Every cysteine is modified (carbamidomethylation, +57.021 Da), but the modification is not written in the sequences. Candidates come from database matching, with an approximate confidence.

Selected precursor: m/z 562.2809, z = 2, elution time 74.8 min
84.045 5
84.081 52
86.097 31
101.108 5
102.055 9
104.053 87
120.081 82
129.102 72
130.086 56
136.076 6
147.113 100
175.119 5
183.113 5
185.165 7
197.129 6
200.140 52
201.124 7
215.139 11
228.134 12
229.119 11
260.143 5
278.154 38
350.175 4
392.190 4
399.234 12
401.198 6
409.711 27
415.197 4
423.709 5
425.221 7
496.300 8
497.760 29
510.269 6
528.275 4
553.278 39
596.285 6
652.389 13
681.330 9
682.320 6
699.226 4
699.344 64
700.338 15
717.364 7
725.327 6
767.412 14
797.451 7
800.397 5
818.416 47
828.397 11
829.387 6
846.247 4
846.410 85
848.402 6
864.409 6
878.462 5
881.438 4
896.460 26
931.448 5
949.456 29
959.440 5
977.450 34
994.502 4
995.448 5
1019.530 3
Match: ELREGNFMK
Confidence in the match: 99%
Mods: none | Monoisotopic mass: 1122.5492 Da | Error: -1.7 ppm | Bond coverage: 7 of 8 | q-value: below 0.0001 | Source protein: Large ribosomal subunit protein uL14 (rplN, Q99S31) | Location: 105-113 | Measured neutral mass: 1122.547 Da | Residues whose order the peaks leave open: G5-N6
Peak annotations: {"imm E-H2O": 84.045, "imm K-NH3": 84.081, "imm L/I": 86.097, "imm K": 101.108, "a_1": 102.055, "imm M": 104.053, "imm F": 120.081, "y_1-H2O": 129.102, "y_1-NH3": 130.086, "y_1": 147.113, "a_2": 215.139, "y_2-H2O": 260.143, "y_2": 278.154, "b_6++": 350.175, "b_3": 399.234, "b_7-NH3++": 415.197, "b_7++": 423.709, "y_3": 425.221, "y_8++": 497.760, "b_4-H2O": 510.269, "b_4": 528.275, "prec-H2O++": 553.278, "y_5": 596.285, "b_6-H2O": 681.330, "b_6-NH3": 682.320, "b_6": 699.344, "y_6": 725.327, "a_7": 818.416, "b_7-H2O": 828.397, "b_7-NH3": 829.387, "b_7": 846.410, "y_7-NH3": 864.409, "y_7": 881.438, "a_8": 949.456, "b_8-H2O": 959.440, "b_8": 977.450}

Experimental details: Organism of origin: Staphylococcus aureus. The study examines how the atypical small RNA RsaC of Staphylococcus aureus controls the oxidative stress response, manganese import and nutritional immunity. Label-free proteomics compared cytoplasmic proteins of tested strains grown for 6 h in BHI or in manganese-depleted (chelex-treated) BHI with or without added MnCl2. Sample details: material: cytoplasmic proteins; method: label-free nanoLC-MS/MS. For digestion, trypsin was used.